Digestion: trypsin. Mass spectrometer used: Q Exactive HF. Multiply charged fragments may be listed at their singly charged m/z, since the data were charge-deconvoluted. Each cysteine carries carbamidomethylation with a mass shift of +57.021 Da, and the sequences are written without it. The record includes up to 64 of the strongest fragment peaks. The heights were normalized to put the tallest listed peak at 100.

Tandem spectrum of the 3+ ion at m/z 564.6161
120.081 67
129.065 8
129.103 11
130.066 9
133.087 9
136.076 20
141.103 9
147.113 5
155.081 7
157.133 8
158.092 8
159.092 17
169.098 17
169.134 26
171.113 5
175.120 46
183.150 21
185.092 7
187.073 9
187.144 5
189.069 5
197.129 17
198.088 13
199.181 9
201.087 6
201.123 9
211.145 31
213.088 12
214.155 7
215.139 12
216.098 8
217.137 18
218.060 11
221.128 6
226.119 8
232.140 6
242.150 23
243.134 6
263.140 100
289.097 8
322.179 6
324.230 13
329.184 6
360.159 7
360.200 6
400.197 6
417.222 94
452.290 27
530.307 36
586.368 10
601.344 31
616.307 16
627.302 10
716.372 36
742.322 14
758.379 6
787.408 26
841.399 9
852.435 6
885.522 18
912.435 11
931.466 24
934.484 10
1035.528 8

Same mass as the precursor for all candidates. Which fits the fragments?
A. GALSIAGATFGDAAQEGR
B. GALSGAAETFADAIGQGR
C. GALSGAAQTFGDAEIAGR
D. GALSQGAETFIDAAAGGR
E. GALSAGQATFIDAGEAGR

B, i.e. GALSGAAETFADAIGQGR.

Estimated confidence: almost certain, 99%
Assignments: 417.222 (y4); 120.081 (Imm-F); 175.120 (y1); 716.372 (y7); 530.307 (y5); 601.344 (y6); 787.408 (y8); 242.150 (b3); 198.088 (int SGA-18); 934.484 (y9); 187.073 (int AD); 201.123 (int LS); 129.065 (b2); 216.098 (int SGA); 158.092 (y1-17); 1035.528 (y10); 214.155 (a3); 201.087 (int AE); 329.184 (b4); 360.200 (y3); 232.140 (y2); 400.197 (y4-17); 171.113 (int IG)